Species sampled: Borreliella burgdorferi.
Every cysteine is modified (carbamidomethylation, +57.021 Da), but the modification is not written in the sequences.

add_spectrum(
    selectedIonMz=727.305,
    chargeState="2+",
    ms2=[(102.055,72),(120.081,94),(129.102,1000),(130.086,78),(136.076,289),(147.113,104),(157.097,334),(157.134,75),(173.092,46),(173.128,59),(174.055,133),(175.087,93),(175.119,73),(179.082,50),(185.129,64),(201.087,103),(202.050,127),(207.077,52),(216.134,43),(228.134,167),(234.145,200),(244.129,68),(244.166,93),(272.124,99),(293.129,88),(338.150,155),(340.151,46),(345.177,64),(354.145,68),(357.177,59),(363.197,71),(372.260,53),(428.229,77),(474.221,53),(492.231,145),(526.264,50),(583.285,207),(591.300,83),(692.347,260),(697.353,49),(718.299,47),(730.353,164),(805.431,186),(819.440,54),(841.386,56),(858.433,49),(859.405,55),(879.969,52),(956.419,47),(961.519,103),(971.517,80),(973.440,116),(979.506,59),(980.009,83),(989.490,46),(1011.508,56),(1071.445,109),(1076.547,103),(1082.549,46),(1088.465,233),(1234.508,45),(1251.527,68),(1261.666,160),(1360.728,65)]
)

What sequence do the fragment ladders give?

The precursor is at m/z 727.305, its charge is 2+, and its neutral mass is 1452.595 Da.

y fragments, read from the C-terminus, starting with one water and one proton (19.018):
y1 175.119: +156.101 = R
y3 363.197: +188.078 = a gap (could be G + M, or S + T, in either order)
y4 526.264: +163.067 = Y
y5 583.285: +57.021 = G
y6 730.353: +147.068 = F
y7 859.405: +129.052 = E
y8 973.440: +114.035 = N
y9 1088.465: +115.025 = D
y10 1251.527: +163.062 = Y
Last y -> MH+ (whole peptide): 202.08 = a gap (could be A + M, or D + S, or T + T, in either order)

Result: (202.08 Da)YDNEFGY(188.078 Da)R, incomplete where a mass is shown.

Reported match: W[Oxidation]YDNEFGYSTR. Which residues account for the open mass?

202.08 Da is W[Oxidation], whose residues add up to 202.074.
188.078 Da is ST, whose residues add up to 188.080.
Total: 1452.595 Da calculated, 1452.595 Da from the precursor.

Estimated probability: 99%
Interpreted peaks: 102.055 -> immonium E, 120.081 -> immonium F, 136.076 -> immonium Y, 175.087 -> a(1), 175.119 -> y(1), 338.150 -> a(2), 363.197 -> y(3), 526.264 -> y(4), 583.285 -> y(5), 718.299 -> precursor-H2O++, 730.353 -> y(6), 841.386 -> y(7)-H2O, 859.405 -> y(7), 956.419 -> y(8)-NH3, 973.440 -> y(8), 1071.445 -> y(9)-NH3, 1088.465 -> y(9), 1234.508 -> y(10)-NH3, 1251.527 -> y(10)